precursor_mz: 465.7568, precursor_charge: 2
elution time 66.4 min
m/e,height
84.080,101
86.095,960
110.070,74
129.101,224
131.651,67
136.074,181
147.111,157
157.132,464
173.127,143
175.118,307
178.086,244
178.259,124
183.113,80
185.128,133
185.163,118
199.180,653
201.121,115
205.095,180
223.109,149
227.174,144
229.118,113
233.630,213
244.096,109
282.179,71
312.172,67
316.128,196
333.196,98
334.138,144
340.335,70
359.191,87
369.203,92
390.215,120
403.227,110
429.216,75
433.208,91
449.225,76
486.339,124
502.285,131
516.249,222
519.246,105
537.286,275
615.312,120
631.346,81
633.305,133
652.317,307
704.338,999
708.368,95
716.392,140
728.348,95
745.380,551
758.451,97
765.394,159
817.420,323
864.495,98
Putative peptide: IIANEGWK
ID confidence: 99%
PTMs: none; Precursor error: +2.1 ppm; Matched intensity: 39%; Bond coverage: 7 of 7; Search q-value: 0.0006; Neutral mass: 929.499 Da; Order taken from the database: none
Peak assignments: 84.080: Imm-K-NH3, 86.095: Imm-L/I, 129.101: y1-H2O+, 147.111: y1+, 199.180: a2+, 227.174: b2+, 333.196: y2+, 390.215: y3+, 519.246: y4+, 633.305: y5+, 704.338: y6+, 817.420: y7+

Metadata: Conditions of this sample: organism: Saccharomyces cerevisiae. Peptides were produced with trypsin as the protease. Spectra were acquired by HCD fragmentation.